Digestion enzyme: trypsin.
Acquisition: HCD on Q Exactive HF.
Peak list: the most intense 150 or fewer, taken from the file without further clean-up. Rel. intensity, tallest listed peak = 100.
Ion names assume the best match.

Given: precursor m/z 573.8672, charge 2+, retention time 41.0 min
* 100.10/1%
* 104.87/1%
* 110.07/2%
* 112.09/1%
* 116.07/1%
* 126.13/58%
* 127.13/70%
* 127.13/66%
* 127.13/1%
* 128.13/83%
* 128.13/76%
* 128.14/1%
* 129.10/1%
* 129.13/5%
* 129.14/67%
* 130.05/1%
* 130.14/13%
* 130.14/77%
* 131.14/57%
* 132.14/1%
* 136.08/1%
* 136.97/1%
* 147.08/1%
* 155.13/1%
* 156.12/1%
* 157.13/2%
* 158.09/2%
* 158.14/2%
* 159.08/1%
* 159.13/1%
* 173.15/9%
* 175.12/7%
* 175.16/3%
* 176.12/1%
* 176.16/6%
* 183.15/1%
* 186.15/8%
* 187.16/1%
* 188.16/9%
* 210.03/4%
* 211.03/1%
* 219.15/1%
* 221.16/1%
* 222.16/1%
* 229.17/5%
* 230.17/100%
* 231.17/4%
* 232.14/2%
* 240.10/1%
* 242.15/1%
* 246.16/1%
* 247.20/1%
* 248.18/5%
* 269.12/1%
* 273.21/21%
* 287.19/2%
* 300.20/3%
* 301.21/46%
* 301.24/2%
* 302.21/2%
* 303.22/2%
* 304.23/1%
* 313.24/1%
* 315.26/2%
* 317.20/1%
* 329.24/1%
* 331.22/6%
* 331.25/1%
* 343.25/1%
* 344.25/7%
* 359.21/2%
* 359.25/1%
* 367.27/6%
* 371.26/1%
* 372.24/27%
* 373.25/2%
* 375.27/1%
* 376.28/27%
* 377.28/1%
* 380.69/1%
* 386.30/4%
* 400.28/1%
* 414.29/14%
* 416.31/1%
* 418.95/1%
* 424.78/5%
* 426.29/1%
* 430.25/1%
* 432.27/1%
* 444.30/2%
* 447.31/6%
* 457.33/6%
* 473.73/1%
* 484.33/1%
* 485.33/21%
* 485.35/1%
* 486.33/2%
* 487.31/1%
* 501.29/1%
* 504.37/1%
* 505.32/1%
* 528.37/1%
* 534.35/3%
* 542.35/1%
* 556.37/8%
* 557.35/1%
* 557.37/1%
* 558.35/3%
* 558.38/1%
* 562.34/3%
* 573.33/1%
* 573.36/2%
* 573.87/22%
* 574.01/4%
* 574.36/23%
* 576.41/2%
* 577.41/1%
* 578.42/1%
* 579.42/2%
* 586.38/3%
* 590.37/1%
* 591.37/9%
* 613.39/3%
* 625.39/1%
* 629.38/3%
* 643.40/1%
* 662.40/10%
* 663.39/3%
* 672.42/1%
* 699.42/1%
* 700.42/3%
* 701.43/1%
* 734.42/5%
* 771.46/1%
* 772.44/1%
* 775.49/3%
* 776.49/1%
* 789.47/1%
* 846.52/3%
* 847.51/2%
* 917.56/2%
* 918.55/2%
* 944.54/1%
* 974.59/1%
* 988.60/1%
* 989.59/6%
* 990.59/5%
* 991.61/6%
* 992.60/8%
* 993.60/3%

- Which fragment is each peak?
  376.28 y_1 +K[+229.1629] | 447.31 y_2 +A | 534.35 y_3 +S | 591.37 y_4 +G | 662.40 y_5 +A | 775.49 y_6 +L | 846.52 y_7 +A | 301.21 b_1 +[+229.1629]-A | 372.24 b_2 +A | 485.33 b_3 +L | 556.37 b_4 +A | 613.39 b_5 +G | 700.42 b_6 +S | 771.46 b_7 +A | 359.25 y_1-NH3 | 273.21 a_1 | 344.25 a_2 | 457.33 a_3 | 528.37 a_4 | 672.42 a_6 | 573.87 precursor++ | 159.08 int. SA | 242.15 int. LAG | 230.17 cleaved tag | 126.13 reporter ion | 127.13 reporter ion | 127.13 reporter ion | 127.13 reporter ion | 128.13 reporter ion | 128.13 reporter ion | 128.14 reporter ion | 129.13 reporter ion | 129.14 reporter ion | 130.14 reporter ion | 130.14 reporter ion | 131.14 reporter ion | 132.14 reporter ion isotope | 231.17 cleaved tag isotope | 302.21 b_1 isotope | 373.25 b_2 isotope | 377.28 y_1 isotope | 486.33 b_3 isotope | 557.37 b_4 isotope | 701.43 b_6 isotope | 776.49 y_6 isotope

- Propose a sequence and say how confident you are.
  [+229.1629]-AALAGSAK[+229.1629]
Probability correct: 99%
Other possibilities: none found

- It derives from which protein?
  leucine--tRNA ligase (EHUX00137_LOCUS42595, A0A7S3X1V1), residues 906 to 913; number of other genes with the same peptide: 7.

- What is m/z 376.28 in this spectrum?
  The signal at m/z 376.28 is annotated y_1: the last residue (K), charge 1+.

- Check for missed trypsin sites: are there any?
  None present.

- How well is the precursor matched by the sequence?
  m/z calculated: 573.8660. Resulting error: +2.1 ppm.